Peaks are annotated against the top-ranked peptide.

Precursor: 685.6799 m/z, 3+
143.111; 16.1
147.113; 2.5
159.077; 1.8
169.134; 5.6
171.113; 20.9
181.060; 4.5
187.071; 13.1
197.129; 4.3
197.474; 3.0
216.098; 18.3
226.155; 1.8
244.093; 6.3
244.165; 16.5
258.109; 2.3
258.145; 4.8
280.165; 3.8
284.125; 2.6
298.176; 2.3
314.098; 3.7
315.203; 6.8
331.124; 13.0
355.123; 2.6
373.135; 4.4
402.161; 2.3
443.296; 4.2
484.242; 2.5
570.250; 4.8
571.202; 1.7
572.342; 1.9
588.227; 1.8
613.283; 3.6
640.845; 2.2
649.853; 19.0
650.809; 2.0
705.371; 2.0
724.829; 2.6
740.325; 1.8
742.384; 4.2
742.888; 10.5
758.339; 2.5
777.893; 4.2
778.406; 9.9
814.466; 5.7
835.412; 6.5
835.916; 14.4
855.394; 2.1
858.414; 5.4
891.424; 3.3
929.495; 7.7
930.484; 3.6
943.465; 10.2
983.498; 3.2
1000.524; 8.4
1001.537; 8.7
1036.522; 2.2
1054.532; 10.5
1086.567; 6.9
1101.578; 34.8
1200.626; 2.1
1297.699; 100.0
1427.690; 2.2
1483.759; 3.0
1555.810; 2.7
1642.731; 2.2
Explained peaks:
147.113: y1 +K
244.165: y2 +P
315.203: y3 +A
443.296: y4 +K
572.342: y5 +E
814.466: y7 +EI
929.495: y8 +D
1000.524: y9 +A
1101.578: y10 +T
1297.699: y12 +PV
1483.759: y14 +GE
742.384: y14++
777.893: y15++ +A
835.412: y16++ +D
171.113: b2 +AV
258.145: b3 +S
758.339: b8
855.394: b9 +P
226.155: y2-H2O
298.176: y3-NH3
983.498: y9-NH3
640.845: y12-NH3++
705.371: y13-NH3++
740.325: b8-H2O
159.077: int. DA-CO
169.134: int. PV-CO
187.071: int. DA
197.129: int. PV
216.098: int. SQ
244.093: int. QD
258.109: int. AGE
284.125: int. GEP
331.124: int. SQD
373.135: int. DAGE
402.161: int. SQDA
484.242: int. PVTAD
613.283: int. PVTADE
Best match: AVSQDAGEPVTADEIEKAPK
Match confidence: 99%
Formula: C87H143N23O34
Theoretical neutral mass: 2054.0168 Da
Error: +0.5 ppm
Matched intensity: 67%
Backbone bonds with an ion: 16 of 19
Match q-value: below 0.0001
Observed mass: 2054.018 Da

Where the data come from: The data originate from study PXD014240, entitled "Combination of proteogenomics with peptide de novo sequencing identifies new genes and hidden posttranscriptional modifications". The specimen is from Sordaria macrospora. Conditions of this sample: strain: R19027 (wild type); genotype: wild type; genome: PRJNA391581; material: mycelium; time: 7 days; medium: BMM liquid medium; method: trypsin digestion, pH 8. Proteolysis: trypsin.